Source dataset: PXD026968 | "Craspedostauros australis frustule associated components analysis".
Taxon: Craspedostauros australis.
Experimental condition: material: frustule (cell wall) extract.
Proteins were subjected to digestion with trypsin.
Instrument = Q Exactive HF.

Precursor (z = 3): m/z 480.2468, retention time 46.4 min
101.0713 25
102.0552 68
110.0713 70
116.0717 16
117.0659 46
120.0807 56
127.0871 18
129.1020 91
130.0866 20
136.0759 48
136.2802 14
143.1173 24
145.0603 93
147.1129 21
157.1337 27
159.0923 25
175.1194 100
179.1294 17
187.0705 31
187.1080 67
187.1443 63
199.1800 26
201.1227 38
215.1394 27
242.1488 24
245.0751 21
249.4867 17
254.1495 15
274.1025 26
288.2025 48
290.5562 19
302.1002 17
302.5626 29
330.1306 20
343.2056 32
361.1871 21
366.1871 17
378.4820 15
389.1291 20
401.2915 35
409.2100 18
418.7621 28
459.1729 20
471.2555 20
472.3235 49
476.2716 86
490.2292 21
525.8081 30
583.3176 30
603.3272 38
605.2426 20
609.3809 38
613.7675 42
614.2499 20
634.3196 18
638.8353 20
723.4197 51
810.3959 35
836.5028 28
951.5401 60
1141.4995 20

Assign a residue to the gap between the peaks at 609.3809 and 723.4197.
The separation is 114.0388, consistent with asparagine (N) at residue mass 114.0429.

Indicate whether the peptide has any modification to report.
No modification to report.

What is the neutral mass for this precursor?
It comes to 1437.719 Da, via (m/z − 1.00728) × 3.

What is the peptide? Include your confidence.
SGEDVDINHALIR
Chance of being right: 0.99

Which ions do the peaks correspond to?
| m/z | ion |
|---|---|
| 102.0552 | Imm-E |
| 110.0713 | Imm-H |
| 117.0659 | a2 |
| 145.0603 | b2 |
| 175.1194 | y1 |
| 187.0705 | GE internal |
| 245.0751 | ED internal |
| 274.1025 | b3 |
| 288.2025 | y2 |
| 302.1002 | GED internal |
| 330.1306 | DVD internal |
| 389.1291 | b4 |
| 401.2915 | y3 |
| 418.7621 | y7++ |
| 459.1729 | EDVD internal |
| 472.3235 | y4 |
| 476.2716 | y8++ |
| 525.8081 | y9++ |
| 583.3176 | y10++ |
| 609.3809 | y5 |
| 638.8353 | y11-H2O++ |
| 723.4197 | y6 |
| 836.5028 | y7 |
| 951.5401 | y8 |

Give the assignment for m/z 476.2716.
m/z 476.2716 is labelled y8++, which refers to the last 8 residues (DINHALIR), charge 2+.